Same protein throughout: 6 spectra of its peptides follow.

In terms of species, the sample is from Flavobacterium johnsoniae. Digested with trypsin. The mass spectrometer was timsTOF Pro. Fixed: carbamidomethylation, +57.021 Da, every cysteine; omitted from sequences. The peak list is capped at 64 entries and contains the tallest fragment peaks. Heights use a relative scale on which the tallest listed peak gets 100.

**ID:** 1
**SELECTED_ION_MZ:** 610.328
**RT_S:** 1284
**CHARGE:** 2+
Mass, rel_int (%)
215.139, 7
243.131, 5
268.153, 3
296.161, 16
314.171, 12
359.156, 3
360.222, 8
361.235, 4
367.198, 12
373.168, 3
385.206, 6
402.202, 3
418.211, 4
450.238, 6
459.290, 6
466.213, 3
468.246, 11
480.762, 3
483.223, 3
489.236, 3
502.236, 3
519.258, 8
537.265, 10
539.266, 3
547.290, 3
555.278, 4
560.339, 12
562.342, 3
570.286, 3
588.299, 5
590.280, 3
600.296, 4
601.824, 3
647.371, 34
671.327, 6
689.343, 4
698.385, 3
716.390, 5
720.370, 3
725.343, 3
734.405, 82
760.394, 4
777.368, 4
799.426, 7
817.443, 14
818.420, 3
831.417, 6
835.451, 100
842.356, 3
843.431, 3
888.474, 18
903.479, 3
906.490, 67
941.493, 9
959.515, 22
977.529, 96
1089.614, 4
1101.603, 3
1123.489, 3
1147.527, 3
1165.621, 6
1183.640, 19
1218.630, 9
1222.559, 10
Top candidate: EIAATSSTVNVK
Est. probability: 0.99
Explained peaks:
215.139	a2
243.131	b2
296.161	b3-H2O
314.171	b3
360.222	y3
367.198	b4-H2O
385.206	b4
459.290	y4
468.246	b5-H2O
480.762	y10-NH3++
555.278	b6-H2O
560.339	y5
601.824	p-NH3++
647.371	y6
716.390	y7-H2O
734.405	y7
817.443	y8-H2O
818.420	y8-NH3
835.451	y8
888.474	y9-H2O
906.490	y9
959.515	y10-H2O
977.529	y10

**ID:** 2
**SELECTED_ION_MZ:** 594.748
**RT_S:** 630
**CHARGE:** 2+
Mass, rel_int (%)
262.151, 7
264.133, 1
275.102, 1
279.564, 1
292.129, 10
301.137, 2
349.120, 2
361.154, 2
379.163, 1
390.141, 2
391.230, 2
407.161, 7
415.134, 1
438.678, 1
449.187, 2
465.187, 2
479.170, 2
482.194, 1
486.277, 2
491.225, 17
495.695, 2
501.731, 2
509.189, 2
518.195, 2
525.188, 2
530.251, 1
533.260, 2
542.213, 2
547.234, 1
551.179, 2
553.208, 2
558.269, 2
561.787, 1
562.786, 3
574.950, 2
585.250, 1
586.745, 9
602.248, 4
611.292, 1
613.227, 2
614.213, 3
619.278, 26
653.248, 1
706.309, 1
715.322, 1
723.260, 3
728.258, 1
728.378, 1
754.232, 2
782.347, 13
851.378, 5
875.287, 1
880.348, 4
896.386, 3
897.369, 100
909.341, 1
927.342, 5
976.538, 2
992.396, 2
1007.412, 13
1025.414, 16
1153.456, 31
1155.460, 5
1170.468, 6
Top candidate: YQN[Deamidated]YQNDSR
Est. probability: 0.99
Explained peaks:
262.151	y2
264.133	a2
275.102	b2-NH3
292.129	b2
301.137	y5-H2O++
379.163	a3
407.161	b3
449.187	y7++
491.225	y4
602.248	y5-NH3
619.278	y5
782.347	y6
880.348	y7-NH3
897.369	y7
909.341	b7-H2O
927.342	b7
1007.412	y8-H2O
1025.414	y8

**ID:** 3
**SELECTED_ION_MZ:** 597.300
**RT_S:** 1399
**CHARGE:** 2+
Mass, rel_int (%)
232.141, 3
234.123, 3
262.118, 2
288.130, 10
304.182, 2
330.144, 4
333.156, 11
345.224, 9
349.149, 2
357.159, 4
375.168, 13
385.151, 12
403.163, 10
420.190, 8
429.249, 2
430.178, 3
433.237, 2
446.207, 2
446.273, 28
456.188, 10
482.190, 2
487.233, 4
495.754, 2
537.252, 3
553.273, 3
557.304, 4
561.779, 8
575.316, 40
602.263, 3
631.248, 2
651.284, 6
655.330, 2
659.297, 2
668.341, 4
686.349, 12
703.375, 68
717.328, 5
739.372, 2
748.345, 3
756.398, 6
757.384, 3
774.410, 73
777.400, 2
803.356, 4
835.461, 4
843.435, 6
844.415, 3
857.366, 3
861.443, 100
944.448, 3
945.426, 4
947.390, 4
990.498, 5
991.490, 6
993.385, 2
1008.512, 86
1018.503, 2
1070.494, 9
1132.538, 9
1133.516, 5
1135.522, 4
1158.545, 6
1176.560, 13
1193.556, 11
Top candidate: ANFSAQETLGR
Est. probability: 0.99
Explained peaks:
232.141	y2
234.123	internal NF-CO
262.118	internal NF
333.156	b3
345.224	y3
349.149	internal NFS
403.163	b4-NH3
420.190	b4
429.249	y4-NH3
446.273	y4
495.754	y9-H2O++
553.273	y10-NH3++
557.304	y5-H2O
561.779	y10++
575.316	y5
602.263	b6-NH3
686.349	y6-NH3
703.375	y6
756.398	y7-H2O
757.384	y7-NH3
774.410	y7
843.435	y8-H2O
844.415	y8-NH3
861.443	y8
944.448	b9-H2O
945.426	b9-NH3
990.498	y9-H2O
991.490	y9-NH3
1008.512	y9

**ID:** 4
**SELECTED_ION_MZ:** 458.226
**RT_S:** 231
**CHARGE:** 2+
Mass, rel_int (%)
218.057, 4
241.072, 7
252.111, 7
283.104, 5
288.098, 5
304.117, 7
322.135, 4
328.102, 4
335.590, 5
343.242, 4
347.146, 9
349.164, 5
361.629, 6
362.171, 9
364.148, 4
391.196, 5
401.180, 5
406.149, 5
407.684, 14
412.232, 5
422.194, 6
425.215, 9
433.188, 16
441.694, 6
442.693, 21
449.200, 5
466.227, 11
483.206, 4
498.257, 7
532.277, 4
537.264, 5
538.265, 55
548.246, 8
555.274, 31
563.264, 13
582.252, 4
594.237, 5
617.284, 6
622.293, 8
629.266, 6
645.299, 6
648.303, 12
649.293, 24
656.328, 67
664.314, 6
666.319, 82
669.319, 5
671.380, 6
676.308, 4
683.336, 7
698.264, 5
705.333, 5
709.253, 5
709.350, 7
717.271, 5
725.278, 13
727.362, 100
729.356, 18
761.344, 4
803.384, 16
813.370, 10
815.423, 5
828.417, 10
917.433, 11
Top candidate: STATGYTSK
Est. probability: 0.99
Explained peaks:
498.257	y4
537.264	y5-H2O
555.274	y5
656.328	y6
709.350	y7-H2O
727.362	y7
828.417	y8

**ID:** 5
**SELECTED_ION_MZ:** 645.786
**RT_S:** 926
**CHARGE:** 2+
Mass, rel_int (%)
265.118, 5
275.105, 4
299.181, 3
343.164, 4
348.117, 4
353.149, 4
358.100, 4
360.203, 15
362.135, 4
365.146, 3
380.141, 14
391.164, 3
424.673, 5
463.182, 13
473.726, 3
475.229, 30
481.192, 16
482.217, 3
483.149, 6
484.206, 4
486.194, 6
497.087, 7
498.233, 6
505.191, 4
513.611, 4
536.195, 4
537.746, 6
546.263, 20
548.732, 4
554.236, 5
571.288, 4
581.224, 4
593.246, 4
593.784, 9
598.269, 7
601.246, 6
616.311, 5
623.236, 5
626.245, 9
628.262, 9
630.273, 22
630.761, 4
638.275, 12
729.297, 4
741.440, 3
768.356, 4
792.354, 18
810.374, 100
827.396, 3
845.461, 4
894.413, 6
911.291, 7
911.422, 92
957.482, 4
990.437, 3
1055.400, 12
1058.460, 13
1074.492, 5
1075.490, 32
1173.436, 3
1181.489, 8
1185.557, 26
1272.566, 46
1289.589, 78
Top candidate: TDYTYTADGQR
Est. probability: 0.99
Explained peaks:
265.118	y5-NH3++
360.203	y3
362.135	b3-H2O
380.141	b3
463.182	b4-H2O
475.229	y4
481.192	b4
537.746	y9++
546.263	y5
626.245	b5-H2O
792.354	y7-H2O
810.374	y7
911.422	y8
1074.492	y9

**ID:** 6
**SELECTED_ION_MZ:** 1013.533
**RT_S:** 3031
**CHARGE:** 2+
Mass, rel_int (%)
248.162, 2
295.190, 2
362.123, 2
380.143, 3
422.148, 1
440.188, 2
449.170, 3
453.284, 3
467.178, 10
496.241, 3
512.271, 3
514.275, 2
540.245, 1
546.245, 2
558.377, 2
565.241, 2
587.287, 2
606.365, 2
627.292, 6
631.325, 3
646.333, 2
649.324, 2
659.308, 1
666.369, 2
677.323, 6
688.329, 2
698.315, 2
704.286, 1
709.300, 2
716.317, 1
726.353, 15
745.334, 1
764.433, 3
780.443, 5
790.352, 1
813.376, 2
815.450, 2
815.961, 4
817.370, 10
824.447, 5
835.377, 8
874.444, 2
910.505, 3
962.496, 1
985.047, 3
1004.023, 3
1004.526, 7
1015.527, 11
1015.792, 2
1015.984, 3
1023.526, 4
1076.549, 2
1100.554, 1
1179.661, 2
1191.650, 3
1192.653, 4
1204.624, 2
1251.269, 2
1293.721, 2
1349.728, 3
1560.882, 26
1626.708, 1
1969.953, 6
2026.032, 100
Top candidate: YSESPLGTPALALVDTYTK
Est. probability: 0.99
Explained peaks:
248.162	y2
380.143	b3
449.170	b4-H2O
467.178	b4
512.271	y4
627.292	y5
659.308	b6-H2O
666.369	y13-H2O++
677.323	b6
716.317	b7-H2O
726.353	y6
780.443	y15++
815.450	y16-NH3++
817.370	b8-H2O
835.377	b8
910.505	y8
1004.526	p-H2O++
1191.650	y11
1192.653	y11 isotope
1349.728	y13
2026.032	p

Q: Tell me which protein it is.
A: SusC-like TonB-dependent receptor (Fjoh_0403, A5FMY7).

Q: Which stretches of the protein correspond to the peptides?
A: EIAATSSTVNVK (82-93), ANFSAQETLGR (419-429), YQNYQNDSR (490-498), YSESPLGTPALALVDTYTK (698-716), STATGYTSK (779-787), TDYTYTADGQR (863-873).

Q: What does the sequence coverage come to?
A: covered=71; length=1083 residues; coverage=7%